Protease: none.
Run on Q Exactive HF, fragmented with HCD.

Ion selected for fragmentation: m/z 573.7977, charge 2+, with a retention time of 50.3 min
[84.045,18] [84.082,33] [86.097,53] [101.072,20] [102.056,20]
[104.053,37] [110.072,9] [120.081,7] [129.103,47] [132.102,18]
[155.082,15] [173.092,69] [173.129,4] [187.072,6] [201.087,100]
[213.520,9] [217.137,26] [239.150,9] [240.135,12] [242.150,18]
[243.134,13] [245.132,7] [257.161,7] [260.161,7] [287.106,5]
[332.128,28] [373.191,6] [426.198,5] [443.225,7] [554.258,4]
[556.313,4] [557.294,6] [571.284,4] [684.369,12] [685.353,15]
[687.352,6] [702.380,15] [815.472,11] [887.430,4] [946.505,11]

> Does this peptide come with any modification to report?
No, none.

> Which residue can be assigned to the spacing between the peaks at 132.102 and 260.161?
Spacing 128.059 -> glutamine (Q), residue mass 128.059.

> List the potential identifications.
AEMIQKGEQL (99%)

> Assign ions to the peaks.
{"132.102": "y1", "260.161": "y2", "702.380": "y6", "946.505": "y8", "201.087": "b2", "332.128": "b3", "887.430": "b8", "242.150": "y2-H2O", "243.134": "y2-NH3", "556.313": "y5-H2O", "557.294": "y5-NH3", "684.369": "y6-H2O", "685.353": "y6-NH3", "173.092": "a2", "187.072": "int GE", "217.137": "int MI-CO", "245.132": "int MI", "257.161": "int QK", "373.191": "int MIQ", "443.225": "int QKGE", "84.045": "Imm-E-H2O", "84.082": "Imm-K-NH3", "86.097": "Imm-L/I", "101.072": "Imm-Q", "102.056": "Imm-E", "104.053": "Imm-M"}

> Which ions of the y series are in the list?
y1, y2, y6 and y8.

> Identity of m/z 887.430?
What appears at m/z 887.430 is b8, namely the first 8 residues (AEMIQKGE), charge 1+.

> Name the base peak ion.
The ion b2 accounts for m/z 201.087: the first 2 residues (AE), charge 1+.

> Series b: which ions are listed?
b2, b3 and b8.